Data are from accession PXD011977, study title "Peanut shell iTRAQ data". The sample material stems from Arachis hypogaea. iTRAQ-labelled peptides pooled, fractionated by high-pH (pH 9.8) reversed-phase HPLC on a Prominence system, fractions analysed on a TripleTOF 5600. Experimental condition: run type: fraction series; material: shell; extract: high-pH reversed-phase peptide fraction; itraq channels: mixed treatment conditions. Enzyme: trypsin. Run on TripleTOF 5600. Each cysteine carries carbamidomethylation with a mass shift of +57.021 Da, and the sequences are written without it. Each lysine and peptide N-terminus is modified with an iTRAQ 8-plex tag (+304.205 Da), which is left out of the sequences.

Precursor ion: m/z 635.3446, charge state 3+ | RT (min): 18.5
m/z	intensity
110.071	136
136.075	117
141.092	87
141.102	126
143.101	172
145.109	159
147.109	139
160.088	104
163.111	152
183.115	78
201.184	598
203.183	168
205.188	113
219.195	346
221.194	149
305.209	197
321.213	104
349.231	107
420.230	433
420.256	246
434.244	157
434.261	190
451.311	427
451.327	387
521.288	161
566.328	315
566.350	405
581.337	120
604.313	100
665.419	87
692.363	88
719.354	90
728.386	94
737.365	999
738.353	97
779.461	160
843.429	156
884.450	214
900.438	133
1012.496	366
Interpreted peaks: 451.311 (y1); 566.350 (y2); 665.419 (y3); 779.461 (y4); 521.288 (b2); 737.365 (b4); 884.450 (b5); 1012.496 (b6); 719.354 (b4-H2O)
Proposed peptide: DTTDFQLNVDK (99%)
Chemical formula: C69[13C]14H134N20[15N]2O28; Mass error: -1.5 ppm; Share of listed intensity explained: 34%; Bond coverage: 8 of 10; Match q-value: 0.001; Order not shown by the fragments: D1-T2, T3-D4